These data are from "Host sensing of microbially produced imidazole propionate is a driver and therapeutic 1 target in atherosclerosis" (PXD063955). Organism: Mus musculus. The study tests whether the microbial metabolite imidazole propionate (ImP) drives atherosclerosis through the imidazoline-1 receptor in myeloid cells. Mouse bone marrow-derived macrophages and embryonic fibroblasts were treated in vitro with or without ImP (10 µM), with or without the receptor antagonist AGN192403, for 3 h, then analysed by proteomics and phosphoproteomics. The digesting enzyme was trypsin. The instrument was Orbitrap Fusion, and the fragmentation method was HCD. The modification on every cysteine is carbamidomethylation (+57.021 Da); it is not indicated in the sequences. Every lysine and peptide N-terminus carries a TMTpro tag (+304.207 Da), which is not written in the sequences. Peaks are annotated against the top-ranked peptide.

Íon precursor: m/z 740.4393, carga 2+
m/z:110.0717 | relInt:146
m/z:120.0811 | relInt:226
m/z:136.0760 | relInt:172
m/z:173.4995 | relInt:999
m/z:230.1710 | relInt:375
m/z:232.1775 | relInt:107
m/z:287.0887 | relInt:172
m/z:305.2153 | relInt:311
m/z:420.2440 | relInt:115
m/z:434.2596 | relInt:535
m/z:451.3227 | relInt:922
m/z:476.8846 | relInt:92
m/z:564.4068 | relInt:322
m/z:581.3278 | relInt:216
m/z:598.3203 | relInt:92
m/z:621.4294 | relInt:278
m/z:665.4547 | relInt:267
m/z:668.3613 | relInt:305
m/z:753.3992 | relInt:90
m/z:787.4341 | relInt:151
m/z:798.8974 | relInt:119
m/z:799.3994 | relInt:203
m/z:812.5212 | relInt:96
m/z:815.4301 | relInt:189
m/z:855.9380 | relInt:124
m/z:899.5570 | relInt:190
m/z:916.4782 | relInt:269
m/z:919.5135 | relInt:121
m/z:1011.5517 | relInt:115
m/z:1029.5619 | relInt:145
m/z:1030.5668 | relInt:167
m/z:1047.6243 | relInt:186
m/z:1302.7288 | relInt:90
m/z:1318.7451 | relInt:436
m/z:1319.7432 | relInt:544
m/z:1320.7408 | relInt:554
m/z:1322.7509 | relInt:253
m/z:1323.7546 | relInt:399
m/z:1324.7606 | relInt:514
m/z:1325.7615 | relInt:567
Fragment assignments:
ion	m/z
y1	451.3227
y2	564.4068
y3	665.4547
y4	812.5212
y5	899.5570
b1	434.2596
b2	581.3278
b3	668.3613
b4	815.4301
b5	916.4782
b6	1029.5619
b6-18	1011.5517
a4	787.4341
F immonium	120.0811
cleaved tag	305.2153
b6 isotope	1030.5668
Potential peptides:
* EFSFTLK | 99%
PTMs: only the fixed ones; Precursor mass error: +0.7 ppm; Share of listed intensity explained: 40%; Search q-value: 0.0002; Protein match: DNA primase small subunit (Prim1, P20664); Protein's organism: Mus musculus; Order not shown by the fragments: none